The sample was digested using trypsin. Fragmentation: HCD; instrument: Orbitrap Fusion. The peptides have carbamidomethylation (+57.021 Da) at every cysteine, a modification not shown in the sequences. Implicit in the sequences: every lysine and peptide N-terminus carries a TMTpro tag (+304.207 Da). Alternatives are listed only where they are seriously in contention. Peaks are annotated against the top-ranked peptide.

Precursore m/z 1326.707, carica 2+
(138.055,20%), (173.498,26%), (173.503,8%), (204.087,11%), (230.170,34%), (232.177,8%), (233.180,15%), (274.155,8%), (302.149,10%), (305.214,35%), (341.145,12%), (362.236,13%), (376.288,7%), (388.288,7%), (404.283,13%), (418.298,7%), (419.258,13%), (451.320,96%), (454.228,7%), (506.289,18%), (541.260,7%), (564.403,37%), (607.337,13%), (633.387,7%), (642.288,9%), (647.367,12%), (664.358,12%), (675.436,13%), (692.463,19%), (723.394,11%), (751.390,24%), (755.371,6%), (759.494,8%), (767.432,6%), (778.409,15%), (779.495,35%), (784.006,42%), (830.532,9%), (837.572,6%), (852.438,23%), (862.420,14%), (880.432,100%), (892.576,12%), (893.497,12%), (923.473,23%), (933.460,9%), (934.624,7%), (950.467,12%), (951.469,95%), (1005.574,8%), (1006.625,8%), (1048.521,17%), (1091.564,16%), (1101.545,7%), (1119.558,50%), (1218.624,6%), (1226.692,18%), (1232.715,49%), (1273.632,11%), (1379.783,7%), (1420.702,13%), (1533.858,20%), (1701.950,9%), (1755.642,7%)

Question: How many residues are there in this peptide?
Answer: 21 amino acid residues.

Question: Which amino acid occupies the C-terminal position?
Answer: Lysine, i.e. K.

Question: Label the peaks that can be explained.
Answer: 451.320 = y1 +K, 564.403 = y2 +L, 692.463 = y3 +Q, 779.495 = y4 +S, 892.576 = y5 +L, 1006.625 = y6 +N, 1232.715 = y8 +PE, 1379.783 = y9 +F, 1533.858 = y11 +PG, 767.432 = y11++, 1701.950 = y13 +PA, 362.236 = b1 +G, 419.258 = b2 +G, 506.289 = b3 +S, 607.337 = b4 +T, 664.358 = b5 +G, 751.390 = b6 +S, 880.432 = b7 +E, 951.469 = b8 +A, 1048.521 = b9 +P, 1119.558 = b10 +A, 1273.632 = b12 +PG, 1420.702 = b13 +F, 675.436 = y3-NH3, 862.420 = b7-H2O, 933.460 = b8-H2O, 1101.545 = b10-H2O, 723.394 = a6, 852.438 = a7, 923.473 = a8, 1091.564 = a10, 302.149 = internal PGF, 341.145 = internal PEN, 454.228 = internal PENL, 541.260 = internal PENLS, 642.288 = internal PGFPEN, 305.214 = intact tag

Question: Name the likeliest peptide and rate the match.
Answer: GGSTGSEAPAPGFPENLSQLK
Est. probability: 99%
Next best: none in contention

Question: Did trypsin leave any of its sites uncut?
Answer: The peptide contains none.